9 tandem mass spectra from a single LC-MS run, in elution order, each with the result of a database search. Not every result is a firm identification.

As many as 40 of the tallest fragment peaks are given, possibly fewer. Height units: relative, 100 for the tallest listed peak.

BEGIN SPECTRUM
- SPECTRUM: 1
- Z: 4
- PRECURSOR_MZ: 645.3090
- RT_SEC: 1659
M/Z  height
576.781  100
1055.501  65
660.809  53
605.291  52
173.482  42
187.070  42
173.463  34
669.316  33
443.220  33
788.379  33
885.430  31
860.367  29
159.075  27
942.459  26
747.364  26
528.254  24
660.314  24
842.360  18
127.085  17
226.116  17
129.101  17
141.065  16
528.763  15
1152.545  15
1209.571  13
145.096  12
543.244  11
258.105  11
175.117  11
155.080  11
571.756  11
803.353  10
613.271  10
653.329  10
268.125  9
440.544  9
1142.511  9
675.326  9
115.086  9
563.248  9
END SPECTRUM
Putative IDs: no confident match

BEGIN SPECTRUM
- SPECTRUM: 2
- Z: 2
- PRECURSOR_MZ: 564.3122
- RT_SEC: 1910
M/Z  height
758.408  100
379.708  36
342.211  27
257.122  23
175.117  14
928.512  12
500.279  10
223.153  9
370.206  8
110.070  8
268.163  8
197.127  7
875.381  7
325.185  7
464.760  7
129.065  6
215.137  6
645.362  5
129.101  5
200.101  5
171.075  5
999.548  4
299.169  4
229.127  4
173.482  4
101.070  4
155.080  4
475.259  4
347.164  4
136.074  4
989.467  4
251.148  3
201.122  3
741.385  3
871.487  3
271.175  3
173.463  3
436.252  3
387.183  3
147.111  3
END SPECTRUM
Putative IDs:
  GAAGLP(ox)GLKGDR: 90%
Peak annotations: 175.117 y1, 347.164 y3, 475.259 y4, 645.362 y6, 758.408 y7, 379.708 y7^2+, 871.487 y8, 436.252 y8^2+, 928.512 y9, 464.760 y9^2+, 999.548 y10, 500.279 y10^2+, 129.065 b2, 200.101 b3, 257.122 b4, 370.206 b5, 741.385 y7-NH3, 101.070 a2, 229.127 a4, 342.211 a5, 171.075 P(ox)G internal

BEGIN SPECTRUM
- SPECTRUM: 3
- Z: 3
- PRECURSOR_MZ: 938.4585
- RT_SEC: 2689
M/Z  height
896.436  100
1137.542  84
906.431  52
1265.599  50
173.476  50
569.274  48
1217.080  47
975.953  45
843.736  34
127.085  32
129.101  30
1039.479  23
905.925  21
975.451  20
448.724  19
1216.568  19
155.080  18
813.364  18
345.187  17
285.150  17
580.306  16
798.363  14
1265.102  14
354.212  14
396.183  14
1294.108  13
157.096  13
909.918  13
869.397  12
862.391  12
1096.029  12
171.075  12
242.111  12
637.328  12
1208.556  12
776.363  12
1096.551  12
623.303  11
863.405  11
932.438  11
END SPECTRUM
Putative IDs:
  GVAGPP(ox)GALGAP(ox)GKDGDVGAP(ox)GAP(ox)GPAGPAGEK: 35%
  something else: 65%
Peak annotations: 896.436 y10, 448.724 y10^2+, 1137.542 y13, 569.274 y13^2+, 1265.599 y15, 975.451 y22^2+, 1039.479 y24^2+, 1096.029 y25^2+, 1216.568 y28^2+, 1265.102 y29^2+, 157.096 b2, 285.150 b4, 623.303 b8, 909.918 y21-H2O^2+, 129.101 a2, 932.438 parent-H2O^3+, 127.085 GP-CO internal, 155.080 GP internal, 171.075 P(ox)G internal, 242.111 P(ox)GA internal, 396.183 P(ox)GPAG internal, 975.953 y22^2+ isotope, 1217.080 y28^2+ isotope

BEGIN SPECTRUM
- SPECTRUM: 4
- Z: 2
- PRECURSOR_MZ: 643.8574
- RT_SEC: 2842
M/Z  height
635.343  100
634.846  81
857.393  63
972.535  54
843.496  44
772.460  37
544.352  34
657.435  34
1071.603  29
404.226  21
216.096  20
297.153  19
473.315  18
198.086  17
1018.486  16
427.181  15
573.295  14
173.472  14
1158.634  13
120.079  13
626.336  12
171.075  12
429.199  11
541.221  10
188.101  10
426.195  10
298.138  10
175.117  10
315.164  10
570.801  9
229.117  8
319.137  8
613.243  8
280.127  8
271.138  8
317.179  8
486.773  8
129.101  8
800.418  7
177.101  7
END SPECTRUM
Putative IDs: unassigned

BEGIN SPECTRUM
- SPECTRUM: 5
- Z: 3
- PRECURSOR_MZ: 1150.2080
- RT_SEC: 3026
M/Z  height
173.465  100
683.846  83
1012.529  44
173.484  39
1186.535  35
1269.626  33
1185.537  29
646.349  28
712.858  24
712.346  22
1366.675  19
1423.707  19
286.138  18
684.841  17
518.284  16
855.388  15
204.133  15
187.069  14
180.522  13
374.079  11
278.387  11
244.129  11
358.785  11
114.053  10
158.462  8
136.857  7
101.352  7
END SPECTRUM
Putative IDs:
  EGVIGTQGDRGDP(ox)GPEGAAGSTGPP(ox)GSP(ox)GPVGASGGIGK: 30%
  something else: 70%
Peak annotations: 204.133 y2, 518.284 y6, 646.349 y8, 1012.529 y12, 1269.626 y15, 1366.675 y16, 683.846 y16^2+, 1423.707 y17, 712.346 y17^2+, 187.069 b2, 286.138 b3, 1185.537 b12, 855.388 b18^2+, 1186.535 b12 isotope

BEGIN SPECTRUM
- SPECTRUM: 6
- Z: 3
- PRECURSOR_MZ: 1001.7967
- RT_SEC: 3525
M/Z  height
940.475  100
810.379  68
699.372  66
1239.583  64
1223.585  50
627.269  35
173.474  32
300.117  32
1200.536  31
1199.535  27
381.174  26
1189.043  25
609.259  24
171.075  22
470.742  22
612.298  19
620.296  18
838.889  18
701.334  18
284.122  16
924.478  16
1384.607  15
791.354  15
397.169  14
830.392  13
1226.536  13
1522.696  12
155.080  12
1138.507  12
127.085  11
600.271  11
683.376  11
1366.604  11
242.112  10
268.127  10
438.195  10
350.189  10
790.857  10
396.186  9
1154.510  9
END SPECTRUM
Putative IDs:
  GSAGPP(ox)GSP(ox)GPQGFTGPPGEP(ox)GEP(ox)GAP(ox)GPLGSR: 35%
  something else: 65%
Peak annotations: 699.372 y7, 350.189 y7^2+, 940.475 y10, 470.742 y10^2+, 1239.583 y13, 620.296 y13^2+, 1522.696 y16, 810.379 y17^2+, 838.889 y18^2+, 1189.043 y25^2+, 627.269 b8, 1226.536 b14, 1384.607 b16, 609.259 b8-H2O, 127.085 GP-CO internal, 155.080 GP internal, 171.075 P(ox)G internal, 242.112 P(ox)GA internal, 268.127 GPP(ox) internal, 284.122 PGE internal, 300.117 GEP(ox) internal, 381.174 PPGE internal, 396.186 P(ox)GPQ internal, 397.169 PGEP(ox) internal, 600.271 P(ox)GPQGF internal

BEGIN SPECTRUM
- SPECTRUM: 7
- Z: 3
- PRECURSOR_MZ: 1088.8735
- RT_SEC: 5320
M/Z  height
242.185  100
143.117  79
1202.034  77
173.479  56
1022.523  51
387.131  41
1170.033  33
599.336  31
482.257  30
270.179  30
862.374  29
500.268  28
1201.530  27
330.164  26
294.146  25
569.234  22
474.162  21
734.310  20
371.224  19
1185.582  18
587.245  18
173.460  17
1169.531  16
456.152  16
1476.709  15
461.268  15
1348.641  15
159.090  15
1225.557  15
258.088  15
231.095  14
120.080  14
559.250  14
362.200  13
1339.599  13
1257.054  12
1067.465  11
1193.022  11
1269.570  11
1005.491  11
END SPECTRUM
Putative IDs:
  (cam)-LVTEVIQNGDDFTWIQYYPNNHVVTNK: 35%
  something else: 65%
Peak annotations: 362.200 y3, 461.268 y4, 1022.523 y9, 1185.582 y10, 1348.641 y11, 1476.709 y12, 270.179 b2, 371.224 b3, 500.268 b4, 599.336 b5, 1005.491 y9-NH3, 482.257 b4-H2O, 143.117 a1, 242.185 a2, 231.095 TE internal, 330.164 VTE internal, 120.080 immonium F, 159.090 immonium W

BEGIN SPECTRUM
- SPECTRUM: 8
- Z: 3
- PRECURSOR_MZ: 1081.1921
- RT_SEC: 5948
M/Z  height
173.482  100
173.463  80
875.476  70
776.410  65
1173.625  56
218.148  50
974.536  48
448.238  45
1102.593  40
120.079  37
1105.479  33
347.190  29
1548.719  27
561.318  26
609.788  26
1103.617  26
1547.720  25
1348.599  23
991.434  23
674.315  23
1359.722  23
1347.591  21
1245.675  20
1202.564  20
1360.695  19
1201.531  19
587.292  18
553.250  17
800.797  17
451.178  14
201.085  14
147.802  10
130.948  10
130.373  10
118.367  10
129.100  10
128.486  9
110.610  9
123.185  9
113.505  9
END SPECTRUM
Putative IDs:
  VGVGQYSN(deam)NANLEAEFSTDAAQVVSQITEAK: 45%
  VGVGQYSNN(deam)ANLEAEFSTDAAQVVSQITEAK: 35%
  VGVGQ(deam)YSNNANLEAEFSTDAAQVVSQITEAK: 5%
  something else: 15%
Peak annotations, assuming the first: 218.148 y2, 347.190 y3, 448.238 y4, 561.318 y5, 776.410 y7, 875.476 y8, 974.536 y9, 1102.593 y10, 1173.625 y11, 1359.722 y13, 991.434 b10, 1105.479 b11, 1347.591 b13, 1547.720 b15, 587.292 b6-NH3, 674.315 b7-NH3, 1201.531 b12-NH3, 129.100 a2, 201.085 EA internal, 451.178 FSTD internal, 120.079 immonium F, 1348.599 b13 isotope, 1548.719 b15 isotope

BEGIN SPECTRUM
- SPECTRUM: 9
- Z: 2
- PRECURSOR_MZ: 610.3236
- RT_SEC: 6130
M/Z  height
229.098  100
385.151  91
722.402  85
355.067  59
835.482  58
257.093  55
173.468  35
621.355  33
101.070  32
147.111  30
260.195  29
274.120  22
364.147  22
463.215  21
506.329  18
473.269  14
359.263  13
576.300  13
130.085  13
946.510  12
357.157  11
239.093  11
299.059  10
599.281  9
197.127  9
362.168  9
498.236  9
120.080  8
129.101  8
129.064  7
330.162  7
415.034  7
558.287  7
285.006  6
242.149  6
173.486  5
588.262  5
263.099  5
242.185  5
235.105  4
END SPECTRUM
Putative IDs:
  C(cam)LQ(-nh3)LTDFVIK: 75%
  something else: 25%
Peak annotations: 147.111 y1, 260.195 y2, 359.263 y3, 506.329 y4, 621.355 y5, 722.402 y6, 835.482 y7, 946.510 y8, 274.120 b2, 385.151 b3, 498.236 b4, 599.281 b5, 129.101 y1-H2O, 130.085 y1-NH3, 242.185 y2-H2O, 357.157 a3, 235.105 DF-CO internal, 263.099 DF internal, 330.162 LTD internal, 362.168 DFV internal, 364.147 TDF internal, 463.215 TDFV internal, 120.080 immonium F

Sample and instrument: Species: Labeo rohita. SDS lysis, FASP trypsin digestion, C18 tip cleanup; 1 ug peptides on Easy-nLC 1200 with Orbitrap Fusion, 120 min gradient, DDA, label-free quantification. Conditions of this sample: material: intestine tissue; treatment: vehicle (PBS injection); time: 48 hours post infection. enzyme=trypsin. Spectra were acquired by HCD fragmentation; the instrument was Orbitrap Fusion.